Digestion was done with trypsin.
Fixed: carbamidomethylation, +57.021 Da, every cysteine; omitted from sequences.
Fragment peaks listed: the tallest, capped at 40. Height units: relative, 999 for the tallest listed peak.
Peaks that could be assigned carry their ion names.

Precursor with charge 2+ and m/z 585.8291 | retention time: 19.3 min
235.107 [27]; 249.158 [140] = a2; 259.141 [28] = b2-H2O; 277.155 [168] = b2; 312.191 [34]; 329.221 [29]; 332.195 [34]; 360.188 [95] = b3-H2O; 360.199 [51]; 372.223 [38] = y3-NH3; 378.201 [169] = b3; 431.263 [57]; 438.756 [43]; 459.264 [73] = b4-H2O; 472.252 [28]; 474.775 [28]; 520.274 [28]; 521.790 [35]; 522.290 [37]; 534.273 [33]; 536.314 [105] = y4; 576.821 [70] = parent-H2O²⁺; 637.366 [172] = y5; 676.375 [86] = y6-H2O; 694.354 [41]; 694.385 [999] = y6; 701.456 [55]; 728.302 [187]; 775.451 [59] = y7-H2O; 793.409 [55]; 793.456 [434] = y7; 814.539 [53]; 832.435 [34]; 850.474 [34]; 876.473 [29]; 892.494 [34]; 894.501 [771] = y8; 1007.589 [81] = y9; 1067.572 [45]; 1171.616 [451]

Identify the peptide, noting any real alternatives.
  YLTVGTFITR | almost certain, 99%

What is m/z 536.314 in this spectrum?
The ion y4 accounts for m/z 536.314: the last 4 residues (FITR), charge 1+.

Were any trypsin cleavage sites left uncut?
No.

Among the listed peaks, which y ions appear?
y4, y5, y6, y7, y8 and y9.